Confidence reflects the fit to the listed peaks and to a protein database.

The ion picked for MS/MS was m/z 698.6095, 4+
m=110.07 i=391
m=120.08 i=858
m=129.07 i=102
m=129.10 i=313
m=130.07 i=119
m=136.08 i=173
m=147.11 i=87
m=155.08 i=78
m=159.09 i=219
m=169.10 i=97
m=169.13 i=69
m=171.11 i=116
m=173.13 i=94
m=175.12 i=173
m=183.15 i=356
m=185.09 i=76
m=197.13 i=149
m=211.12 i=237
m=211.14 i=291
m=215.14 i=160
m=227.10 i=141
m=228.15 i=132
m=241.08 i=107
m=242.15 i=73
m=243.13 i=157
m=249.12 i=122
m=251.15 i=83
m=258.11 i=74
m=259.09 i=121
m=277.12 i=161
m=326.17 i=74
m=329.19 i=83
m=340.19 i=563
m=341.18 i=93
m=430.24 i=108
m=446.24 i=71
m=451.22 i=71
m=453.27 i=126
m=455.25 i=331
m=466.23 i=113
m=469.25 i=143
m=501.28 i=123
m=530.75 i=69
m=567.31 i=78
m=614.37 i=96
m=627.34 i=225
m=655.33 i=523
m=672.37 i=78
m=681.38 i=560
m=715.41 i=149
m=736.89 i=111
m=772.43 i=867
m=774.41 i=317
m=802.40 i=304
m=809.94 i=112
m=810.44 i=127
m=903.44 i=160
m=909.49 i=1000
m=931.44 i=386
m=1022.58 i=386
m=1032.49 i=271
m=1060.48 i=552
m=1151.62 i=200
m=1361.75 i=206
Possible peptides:
1. ARPSGWFEELGAEPLEIHGTLATGPR: confident, 99%
Modifications: none
Chemical formula: C125H191N35O38
Monoisotopic mass: 2790.4089 Da
Intensity explained: 90%
Residues whose order the peaks leave open: A1-R2, P3-G5, G11-E13, P14-L15, G24-P25
Annotated peaks: immonium H = 110.07, immonium F = 120.08, internal-GA = 129.07, internal-GP = 155.08, immonium W = 159.09, internal-LG = 171.11, y(1) = 175.12, internal-PL-CO = 183.15, internal-TL-H2O = 197.13, b(2)-NH3 = 211.12, internal-PL = 211.14, internal-TL = 215.14, internal-EP = 227.10, b(2) = 228.15, internal-EE-H2O = 241.08, internal-LGA = 242.15, internal-EL = 243.13, internal-FE-CO = 249.12, internal-GAE = 258.11, internal-EE = 259.09, internal-FE = 277.12, y(3) = 329.19, internal-EPL = 340.19, y(4) = 430.24, y(9)-H2O^2 = 446.24, internal-PLEI = 453.27, y(9)^2 = 455.25, b(8)^2 = 466.23, b(5) = 469.25, y(5) = 501.28, b(9)^2 = 530.75, y(11)-H2O^2 = 567.31, y(6) = 614.37, a(6) = 627.34, b(6) = 655.33, y(13)-H2O^2 = 672.37, y(13)^2 = 681.38, y(7) = 715.41, y(14)-H2O^2 = 736.89, y(8) = 772.43, a(7) = 774.41, b(7) = 802.40, y(16)^2 = 809.94, y(16)^2 13C = 810.44, a(8) = 903.44, y(9) = 909.49, b(8) = 931.44, y(10) = 1022.58, a(9) = 1032.49, b(9) = 1060.48, y(11) = 1151.62, y(13) = 1361.75

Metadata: The fragments were produced by HCD. Material: synthetic peptides.